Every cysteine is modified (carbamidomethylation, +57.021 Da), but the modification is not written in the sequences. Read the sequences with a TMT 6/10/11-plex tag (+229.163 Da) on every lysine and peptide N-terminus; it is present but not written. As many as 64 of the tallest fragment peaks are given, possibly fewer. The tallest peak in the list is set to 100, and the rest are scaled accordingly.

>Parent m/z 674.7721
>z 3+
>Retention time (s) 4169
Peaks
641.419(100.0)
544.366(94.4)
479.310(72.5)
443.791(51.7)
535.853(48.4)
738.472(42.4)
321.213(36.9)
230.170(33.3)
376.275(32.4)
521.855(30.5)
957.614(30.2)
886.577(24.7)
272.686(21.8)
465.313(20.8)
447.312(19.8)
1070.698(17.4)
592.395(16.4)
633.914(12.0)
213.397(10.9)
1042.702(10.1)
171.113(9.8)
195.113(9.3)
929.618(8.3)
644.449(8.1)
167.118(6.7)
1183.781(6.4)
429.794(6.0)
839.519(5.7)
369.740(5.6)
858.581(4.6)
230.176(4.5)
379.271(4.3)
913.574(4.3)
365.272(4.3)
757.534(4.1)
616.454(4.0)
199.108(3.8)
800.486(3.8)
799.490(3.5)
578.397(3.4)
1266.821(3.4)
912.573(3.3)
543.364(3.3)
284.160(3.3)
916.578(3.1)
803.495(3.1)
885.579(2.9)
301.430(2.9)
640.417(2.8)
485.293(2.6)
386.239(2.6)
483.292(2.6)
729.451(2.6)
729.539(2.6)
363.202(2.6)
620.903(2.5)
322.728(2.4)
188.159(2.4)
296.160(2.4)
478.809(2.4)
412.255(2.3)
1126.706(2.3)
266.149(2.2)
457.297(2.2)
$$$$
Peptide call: GKLEAIITPPPAK
Conf.: 99%
Precursor mass error: +4.3 ppm; Matched intensity: 84%; Protein's organism: Mus musculus
Peak assignments: 376.28 = y1 | 447.31 = y2 | 544.37 = y3 | 272.69 = y3++ | 641.42 = y4 | 321.21 = y4++ | 738.47 = y5 | 369.74 = y5++ | 839.52 = y6 | 644.45 = b2 | 322.73 = b2++ | 757.53 = b3 | 379.27 = b3++ | 886.58 = b4 | 443.79 = b4++ | 957.61 = b5 | 479.31 = b5++ | 1070.70 = b6 | 535.85 = b6++ | 1183.78 = b7 | 592.40 = b7++ | 1266.82 = b8-H2O | 633.91 = b8-H2O++ | 616.45 = a2 | 729.54 = a3 | 858.58 = a4 | 929.62 = a5 | 1042.70 = a6 | 167.12 = internal PP-CO | 171.11 = internal TP-CO | 195.11 = internal PP | 199.11 = internal TP | 266.15 = internal PPA | 296.16 = internal TPP | 363.20 = internal PPPA | 230.17 = tag ion

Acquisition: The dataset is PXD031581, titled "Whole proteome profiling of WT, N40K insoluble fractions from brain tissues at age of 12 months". Taxonomy: Mus musculus. Sample details: run type: fraction series; material: hippocampus; time: 12 months of age; extract: RIPA-insoluble fraction (8 M urea, 2% SDS); tmt mix: wild type and N40K transgenic; fraction: 34. For digestion, trypsin was used. The instrument was Q Exactive HF, and the fragmentation method was HCD.